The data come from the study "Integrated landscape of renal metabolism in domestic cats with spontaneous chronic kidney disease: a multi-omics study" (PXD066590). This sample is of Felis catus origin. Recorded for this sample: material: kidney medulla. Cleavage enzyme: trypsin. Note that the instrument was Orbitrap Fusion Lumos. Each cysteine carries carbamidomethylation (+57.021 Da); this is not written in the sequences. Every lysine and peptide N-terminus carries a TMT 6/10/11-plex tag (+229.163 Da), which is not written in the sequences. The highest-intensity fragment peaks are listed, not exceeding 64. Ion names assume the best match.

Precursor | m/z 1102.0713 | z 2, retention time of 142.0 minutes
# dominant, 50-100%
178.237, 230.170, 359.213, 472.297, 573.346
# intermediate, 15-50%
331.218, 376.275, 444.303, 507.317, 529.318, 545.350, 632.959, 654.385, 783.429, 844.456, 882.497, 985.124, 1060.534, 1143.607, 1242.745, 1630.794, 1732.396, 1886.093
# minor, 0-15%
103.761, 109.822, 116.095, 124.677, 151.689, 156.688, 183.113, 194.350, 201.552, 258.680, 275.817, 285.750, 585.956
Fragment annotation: 376.275: y1 +K, 507.317: y2 +M, 654.385: y3 +F, 783.429: y4 +E, 882.497: y5 +V, 1143.607: y7 +NF, 1630.794: y12, 359.213: b1 +E, 472.297: b2 +L, 573.346: b3 +T, 844.456: b6 +PSS, 1060.534: b8 +TD, 331.218: a1, 444.303: a2, 545.350: a3, 230.170: tag ion
Interpretation: ELTPSSTDNFVEFMK (secure)
Mods: only the fixed ones; Molecular formula: C93[13C]8H157N19[15N]2O31S; Calculated monoisotopic mass: 2202.1284 Da; Intensity explained: 66%; Cleavages seen: 10 of 14; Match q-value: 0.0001; Observed mass: 2202.128 Da